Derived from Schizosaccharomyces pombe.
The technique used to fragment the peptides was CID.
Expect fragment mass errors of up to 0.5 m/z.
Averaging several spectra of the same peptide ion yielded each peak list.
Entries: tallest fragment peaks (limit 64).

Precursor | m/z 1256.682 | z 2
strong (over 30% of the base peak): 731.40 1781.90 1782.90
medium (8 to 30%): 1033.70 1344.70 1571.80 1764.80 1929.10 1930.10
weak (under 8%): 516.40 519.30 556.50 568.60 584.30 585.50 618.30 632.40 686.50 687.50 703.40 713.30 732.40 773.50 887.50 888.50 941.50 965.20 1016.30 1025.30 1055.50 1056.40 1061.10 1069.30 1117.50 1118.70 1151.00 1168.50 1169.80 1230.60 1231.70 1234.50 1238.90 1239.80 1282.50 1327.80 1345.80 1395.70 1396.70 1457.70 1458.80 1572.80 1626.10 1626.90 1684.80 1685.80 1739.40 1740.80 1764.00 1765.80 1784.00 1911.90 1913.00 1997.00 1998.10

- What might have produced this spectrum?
  LVYAHFPININLTENGTVVEIR, 0.99

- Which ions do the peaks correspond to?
  y4 at 516.40; b5 at 584.30; a6 at 703.40; b6-H2O at 713.30; b6 at 731.40; b6+i at 732.40; y7 at 773.50; y8 at 887.50; y8+i at 888.50; b8 at 941.50; y17²⁺ at 965.20; y18²⁺ at 1033.70; b9 at 1055.50; y10 at 1117.50; y10+i at 1118.70; b10 at 1168.50; y11 at 1230.60; y11+i at 1231.70; y12 at 1344.70; y12+i at 1345.80; b12 at 1395.70; b12+i at 1396.70; y13 at 1457.70; y13+i at 1458.80; y14 at 1571.80; y14+i at 1572.80; y15 at 1684.80; y15+i at 1685.80; y16-H2O at 1764.00; y16-NH3 at 1764.80; y16-NH3+i at 1765.80; y16 at 1781.90; y16+i at 1782.90; y17-NH3 at 1911.90; y17-NH3+i at 1913.00; y17 at 1929.10; y17+i at 1930.10; b18 at 1997.00; b18+i at 1998.10

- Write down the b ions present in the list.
  b5, b6, b8, b9, b10, b12 and b18.

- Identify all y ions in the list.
  y4, y7, y8, y10, y11, y12, y13, y14, y15, y16, y17 and y18.

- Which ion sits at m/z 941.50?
  The peak at m/z 941.50 is the ion b8, which here means the first 8 residues (LVYAHFPI), charge 1+.

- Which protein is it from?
  Large ribosomal subunit protein uL6A (rpl901, Q10232), residues 92 to 113; the same sequence is also encoded elsewhere (other genes: 1).